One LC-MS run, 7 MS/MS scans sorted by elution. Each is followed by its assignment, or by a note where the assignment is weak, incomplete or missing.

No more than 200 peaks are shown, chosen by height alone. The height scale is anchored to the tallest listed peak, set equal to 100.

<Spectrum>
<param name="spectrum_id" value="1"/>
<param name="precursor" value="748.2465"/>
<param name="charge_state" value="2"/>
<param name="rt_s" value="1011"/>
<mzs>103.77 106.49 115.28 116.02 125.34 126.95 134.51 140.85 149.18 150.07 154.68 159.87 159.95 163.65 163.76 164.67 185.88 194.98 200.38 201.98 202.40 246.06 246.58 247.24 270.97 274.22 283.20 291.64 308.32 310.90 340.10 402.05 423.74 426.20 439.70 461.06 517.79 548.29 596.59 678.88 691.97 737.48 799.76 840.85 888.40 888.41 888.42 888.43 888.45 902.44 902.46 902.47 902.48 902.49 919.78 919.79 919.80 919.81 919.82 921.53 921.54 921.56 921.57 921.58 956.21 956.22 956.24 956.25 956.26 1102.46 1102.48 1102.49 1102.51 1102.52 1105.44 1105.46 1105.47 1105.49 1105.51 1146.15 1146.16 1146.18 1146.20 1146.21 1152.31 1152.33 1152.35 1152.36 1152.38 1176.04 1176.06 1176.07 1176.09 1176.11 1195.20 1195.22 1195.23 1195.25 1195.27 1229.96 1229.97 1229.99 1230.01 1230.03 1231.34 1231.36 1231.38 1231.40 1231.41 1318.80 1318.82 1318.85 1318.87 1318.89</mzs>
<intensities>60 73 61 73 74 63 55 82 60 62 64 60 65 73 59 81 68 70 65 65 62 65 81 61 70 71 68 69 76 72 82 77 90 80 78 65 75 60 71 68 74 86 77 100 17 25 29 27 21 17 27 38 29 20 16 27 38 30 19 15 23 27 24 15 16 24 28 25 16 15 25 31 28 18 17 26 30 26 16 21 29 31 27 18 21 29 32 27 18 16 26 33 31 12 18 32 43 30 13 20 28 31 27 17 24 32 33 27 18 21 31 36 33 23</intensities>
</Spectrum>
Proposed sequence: not identified

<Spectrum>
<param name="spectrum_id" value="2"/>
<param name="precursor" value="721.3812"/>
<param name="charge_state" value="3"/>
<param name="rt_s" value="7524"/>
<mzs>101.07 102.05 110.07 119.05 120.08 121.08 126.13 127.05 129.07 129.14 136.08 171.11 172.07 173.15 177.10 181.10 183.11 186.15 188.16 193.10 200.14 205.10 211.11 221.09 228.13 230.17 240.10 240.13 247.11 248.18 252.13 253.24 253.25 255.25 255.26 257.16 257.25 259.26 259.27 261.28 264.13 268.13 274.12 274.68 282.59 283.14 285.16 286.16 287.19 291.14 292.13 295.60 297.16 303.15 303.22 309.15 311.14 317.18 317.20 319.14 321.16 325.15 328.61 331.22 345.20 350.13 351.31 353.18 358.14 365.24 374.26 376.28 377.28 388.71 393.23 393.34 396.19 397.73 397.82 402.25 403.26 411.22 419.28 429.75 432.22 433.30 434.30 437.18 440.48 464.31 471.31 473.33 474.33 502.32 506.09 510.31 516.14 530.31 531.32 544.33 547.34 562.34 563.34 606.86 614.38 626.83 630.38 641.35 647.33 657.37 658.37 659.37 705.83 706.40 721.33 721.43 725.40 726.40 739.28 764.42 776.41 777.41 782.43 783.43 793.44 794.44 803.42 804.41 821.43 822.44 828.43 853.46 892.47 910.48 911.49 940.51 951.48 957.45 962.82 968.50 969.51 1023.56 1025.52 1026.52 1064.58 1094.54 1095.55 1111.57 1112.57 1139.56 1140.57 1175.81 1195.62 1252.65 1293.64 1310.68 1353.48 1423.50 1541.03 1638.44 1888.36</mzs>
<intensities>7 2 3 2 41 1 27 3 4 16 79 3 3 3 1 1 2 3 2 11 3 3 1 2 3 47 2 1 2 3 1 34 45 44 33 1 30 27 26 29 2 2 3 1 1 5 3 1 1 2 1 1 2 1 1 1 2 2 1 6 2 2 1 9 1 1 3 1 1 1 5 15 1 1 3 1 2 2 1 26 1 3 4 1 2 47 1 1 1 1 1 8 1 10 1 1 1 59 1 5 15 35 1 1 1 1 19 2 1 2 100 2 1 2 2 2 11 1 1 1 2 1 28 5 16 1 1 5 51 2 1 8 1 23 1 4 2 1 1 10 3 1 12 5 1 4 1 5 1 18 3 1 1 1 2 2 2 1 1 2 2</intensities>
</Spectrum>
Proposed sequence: no reliable match

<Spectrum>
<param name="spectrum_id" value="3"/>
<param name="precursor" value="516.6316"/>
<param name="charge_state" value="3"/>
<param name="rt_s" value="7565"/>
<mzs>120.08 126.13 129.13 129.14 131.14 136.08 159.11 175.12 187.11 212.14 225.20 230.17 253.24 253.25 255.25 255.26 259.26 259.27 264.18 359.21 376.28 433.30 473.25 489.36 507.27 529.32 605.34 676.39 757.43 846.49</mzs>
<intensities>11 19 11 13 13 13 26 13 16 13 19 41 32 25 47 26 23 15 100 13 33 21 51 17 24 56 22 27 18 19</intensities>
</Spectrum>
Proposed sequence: no peptide assigned

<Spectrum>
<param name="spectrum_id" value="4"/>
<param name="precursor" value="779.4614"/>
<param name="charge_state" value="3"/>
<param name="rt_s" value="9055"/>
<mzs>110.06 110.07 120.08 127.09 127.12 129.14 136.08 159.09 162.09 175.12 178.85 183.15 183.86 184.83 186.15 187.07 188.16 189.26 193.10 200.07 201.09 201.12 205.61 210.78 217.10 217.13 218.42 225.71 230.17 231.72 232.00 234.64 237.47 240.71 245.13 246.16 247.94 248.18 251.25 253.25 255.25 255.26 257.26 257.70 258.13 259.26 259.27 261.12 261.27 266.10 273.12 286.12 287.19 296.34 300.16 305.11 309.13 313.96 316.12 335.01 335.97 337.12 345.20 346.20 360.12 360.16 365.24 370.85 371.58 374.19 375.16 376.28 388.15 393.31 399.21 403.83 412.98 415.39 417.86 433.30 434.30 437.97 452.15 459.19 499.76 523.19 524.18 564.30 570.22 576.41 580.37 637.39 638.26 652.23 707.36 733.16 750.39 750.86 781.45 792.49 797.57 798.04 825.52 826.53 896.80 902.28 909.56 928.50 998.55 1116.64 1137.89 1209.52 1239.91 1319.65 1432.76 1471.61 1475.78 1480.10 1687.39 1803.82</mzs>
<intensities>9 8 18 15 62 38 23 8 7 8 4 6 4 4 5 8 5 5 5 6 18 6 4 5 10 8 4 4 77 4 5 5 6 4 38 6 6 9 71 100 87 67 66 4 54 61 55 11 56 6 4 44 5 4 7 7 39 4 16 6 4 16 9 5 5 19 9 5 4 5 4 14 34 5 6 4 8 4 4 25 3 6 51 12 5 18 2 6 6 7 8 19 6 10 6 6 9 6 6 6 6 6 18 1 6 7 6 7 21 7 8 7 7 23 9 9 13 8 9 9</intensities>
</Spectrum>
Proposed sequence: no reliable match

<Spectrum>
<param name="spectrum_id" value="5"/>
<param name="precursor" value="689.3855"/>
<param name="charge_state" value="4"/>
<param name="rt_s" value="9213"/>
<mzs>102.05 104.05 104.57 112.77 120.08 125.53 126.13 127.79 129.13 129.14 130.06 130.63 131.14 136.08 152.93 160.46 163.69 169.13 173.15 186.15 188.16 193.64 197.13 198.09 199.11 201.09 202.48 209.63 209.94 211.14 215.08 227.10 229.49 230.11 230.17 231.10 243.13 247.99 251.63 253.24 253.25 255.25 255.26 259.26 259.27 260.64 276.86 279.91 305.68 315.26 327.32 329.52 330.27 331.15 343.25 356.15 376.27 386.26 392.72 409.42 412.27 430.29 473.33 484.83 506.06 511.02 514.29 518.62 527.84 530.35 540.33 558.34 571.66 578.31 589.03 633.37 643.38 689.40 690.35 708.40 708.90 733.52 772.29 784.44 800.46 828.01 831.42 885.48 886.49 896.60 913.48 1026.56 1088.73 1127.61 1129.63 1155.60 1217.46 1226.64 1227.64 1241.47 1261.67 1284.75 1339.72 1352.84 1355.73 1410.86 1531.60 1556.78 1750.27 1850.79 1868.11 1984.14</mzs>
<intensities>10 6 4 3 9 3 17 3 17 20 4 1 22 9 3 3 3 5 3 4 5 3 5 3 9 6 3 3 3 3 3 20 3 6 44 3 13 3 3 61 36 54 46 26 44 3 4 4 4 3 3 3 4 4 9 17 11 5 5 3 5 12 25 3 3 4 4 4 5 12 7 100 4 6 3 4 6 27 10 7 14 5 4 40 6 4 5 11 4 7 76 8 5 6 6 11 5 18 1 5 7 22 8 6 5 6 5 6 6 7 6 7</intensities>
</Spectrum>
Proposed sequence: not identified

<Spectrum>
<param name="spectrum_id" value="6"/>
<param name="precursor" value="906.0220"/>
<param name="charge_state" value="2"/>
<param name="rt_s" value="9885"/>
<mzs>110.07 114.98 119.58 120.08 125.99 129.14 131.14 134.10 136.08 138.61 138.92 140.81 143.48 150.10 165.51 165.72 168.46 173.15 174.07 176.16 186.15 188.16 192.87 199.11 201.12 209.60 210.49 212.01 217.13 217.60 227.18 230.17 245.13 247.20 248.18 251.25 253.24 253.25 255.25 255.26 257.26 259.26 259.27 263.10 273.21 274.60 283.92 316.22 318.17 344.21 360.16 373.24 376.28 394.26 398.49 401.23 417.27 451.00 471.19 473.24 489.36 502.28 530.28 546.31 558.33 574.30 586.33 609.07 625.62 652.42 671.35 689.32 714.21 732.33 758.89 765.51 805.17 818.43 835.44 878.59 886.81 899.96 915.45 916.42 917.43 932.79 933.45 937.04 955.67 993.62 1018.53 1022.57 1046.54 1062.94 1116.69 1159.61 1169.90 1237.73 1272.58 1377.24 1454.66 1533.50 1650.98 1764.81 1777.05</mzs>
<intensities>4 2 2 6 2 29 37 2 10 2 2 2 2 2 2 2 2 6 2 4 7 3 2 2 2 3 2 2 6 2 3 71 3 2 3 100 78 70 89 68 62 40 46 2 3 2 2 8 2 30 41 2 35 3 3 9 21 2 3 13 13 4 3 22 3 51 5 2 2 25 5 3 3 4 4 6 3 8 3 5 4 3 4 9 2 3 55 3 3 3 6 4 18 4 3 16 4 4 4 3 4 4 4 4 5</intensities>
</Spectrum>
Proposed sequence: [+229.1629]-NFSEPEIIYIK[+229.1629]
Confidence in the match: 35%
Fragment ions: 120.08: imm F, 129.14: reporter ion, 131.14: reporter ion, 136.08: imm Y, 230.17: tag ion, 316.22: a1+, 344.21: b1+, 376.28: y1+, 489.36: y2+, 652.42: y3+, 765.51: y4+, 878.59: y5+, 915.45: b6-H2O+, 916.42: b6-NH3+, 917.43: b6-NH3+ isotope, 933.45: b6+, 1018.53: a7+, 1046.54: b7+, 1159.61: b8+

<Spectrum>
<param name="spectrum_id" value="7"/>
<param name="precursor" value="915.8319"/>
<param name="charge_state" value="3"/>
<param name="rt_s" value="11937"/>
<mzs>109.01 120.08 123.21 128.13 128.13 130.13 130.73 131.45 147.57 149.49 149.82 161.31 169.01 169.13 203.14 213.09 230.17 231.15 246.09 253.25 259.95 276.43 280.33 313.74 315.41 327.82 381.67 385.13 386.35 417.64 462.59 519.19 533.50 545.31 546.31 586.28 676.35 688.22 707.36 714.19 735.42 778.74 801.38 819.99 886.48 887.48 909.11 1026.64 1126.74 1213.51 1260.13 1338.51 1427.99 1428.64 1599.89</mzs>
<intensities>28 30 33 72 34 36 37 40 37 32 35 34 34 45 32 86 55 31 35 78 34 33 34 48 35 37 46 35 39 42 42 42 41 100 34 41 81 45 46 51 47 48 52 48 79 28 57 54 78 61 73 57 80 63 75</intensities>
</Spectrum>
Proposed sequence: unknown

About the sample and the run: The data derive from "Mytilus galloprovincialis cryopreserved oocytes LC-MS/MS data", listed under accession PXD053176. The sample was obtained from Mytilus galloprovincialis. The study tests how two cryoprotectants, dimethyl sulfoxide and ethylene glycol, affect Mediterranean mussel oocytes, either alone with flash freezing or followed by monitored slow freezing, against seawater controls. Oocytes from four females were split into five treatments. The 20 samples were TMT-labelled and pooled, so each run holds a mix of conditions. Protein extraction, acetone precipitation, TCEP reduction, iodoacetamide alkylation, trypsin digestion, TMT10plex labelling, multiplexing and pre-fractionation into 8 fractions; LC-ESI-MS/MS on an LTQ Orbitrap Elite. The sample: material: oocytes; multiplexed conditions: seawater control, DMSO 1.5 M, ethylene glycol 1.5 M, each cryoprotectant with flash freezing or monitored slow freezing; fraction: 5. The proteins were cleaved with trypsin. MS/MS acquired on LTQ Orbitrap Elite.